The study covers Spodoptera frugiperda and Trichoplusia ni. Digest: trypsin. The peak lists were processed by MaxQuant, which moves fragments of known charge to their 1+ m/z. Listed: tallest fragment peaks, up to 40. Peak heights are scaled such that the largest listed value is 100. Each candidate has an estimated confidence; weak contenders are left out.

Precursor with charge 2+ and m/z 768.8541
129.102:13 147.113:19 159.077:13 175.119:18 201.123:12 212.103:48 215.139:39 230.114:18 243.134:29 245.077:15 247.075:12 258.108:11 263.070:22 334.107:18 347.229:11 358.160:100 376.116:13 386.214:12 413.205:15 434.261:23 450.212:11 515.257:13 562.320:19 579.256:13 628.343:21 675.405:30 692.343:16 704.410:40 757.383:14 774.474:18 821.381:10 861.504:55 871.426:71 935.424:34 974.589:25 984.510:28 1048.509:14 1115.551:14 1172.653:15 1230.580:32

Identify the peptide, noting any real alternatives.
* IEDMINELEQM[Oxidation]R	high

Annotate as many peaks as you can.
358.160 (b3), 871.426 (y7-CH4SO), 215.139 (a2), 935.424 (y7), 1230.580 (y10-CH4SO), 243.134 (b2), 984.510 (y8-CH4SO), 628.343 (y5-CH4SO), 175.119 (y1), 692.343 (y5), 1115.551 (y9-CH4SO), 757.383 (y6-CH4SO), 1048.509 (y8), 579.256 (y4), 376.116 (internal-EDM), 515.257 (y4-CH4SO), 386.214 (y3-CH4SO), 450.212 (y3), 821.381 (y6)

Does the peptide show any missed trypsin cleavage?
Zero.